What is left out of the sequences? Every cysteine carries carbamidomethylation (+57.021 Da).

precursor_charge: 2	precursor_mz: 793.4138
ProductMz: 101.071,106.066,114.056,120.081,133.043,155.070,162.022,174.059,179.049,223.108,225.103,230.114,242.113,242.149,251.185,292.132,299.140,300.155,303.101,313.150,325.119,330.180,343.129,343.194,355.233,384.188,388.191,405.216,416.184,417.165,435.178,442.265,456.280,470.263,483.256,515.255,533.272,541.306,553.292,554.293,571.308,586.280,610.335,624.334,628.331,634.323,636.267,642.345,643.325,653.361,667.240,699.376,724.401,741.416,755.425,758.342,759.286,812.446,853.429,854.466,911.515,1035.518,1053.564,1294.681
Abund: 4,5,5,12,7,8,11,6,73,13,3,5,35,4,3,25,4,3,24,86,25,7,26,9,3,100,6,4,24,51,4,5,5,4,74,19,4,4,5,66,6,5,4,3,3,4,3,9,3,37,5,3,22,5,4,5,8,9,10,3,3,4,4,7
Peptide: (+42.01)-AQAAVAVAEVTQLLC
Estimated confidence: 99%
PTMs: acetylation on the N-terminus | Elemental formula: C68H116N18O23S | Precursor error: -3.2 ppm | Matched intensity: 62% | Bond coverage: 13 of 14 | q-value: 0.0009 | From protein: Protein mono-ADP-ribosyltransferase PARP12 (Parp12, Q8BZ20) | Residues: 2-16 | Observed mass: 1584.813 Da | Residues whose order the peaks leave open: E9-V10
Fragment annotation: y1 (179.049), y2 (292.132), y3 (405.216), y4 (533.272), y5 (634.323), b1 (114.056), b2 (242.113), b3 (313.150), b4 (384.188), b5 (483.256), b6 (554.293), b7 (653.361), b8 (724.401), b11 (1053.564), int. TQ (230.114), int. QL (242.149), int. VAE (300.155), int. TQL (343.194), int. QLL (355.233), int. VTQL (442.265), int. TQLL (456.280), imm. Q (101.071), imm. C(cam) (133.043)

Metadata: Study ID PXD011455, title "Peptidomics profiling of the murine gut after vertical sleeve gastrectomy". Sampled organism(s): Mus musculus. Sample details: extract: 80% acetonitrile supernatant, HLB solid phase extraction, reduced and alkylated peptides. The spectra come from peptides that were not subjected to protease digestion. Note that the instrument was Q Exactive.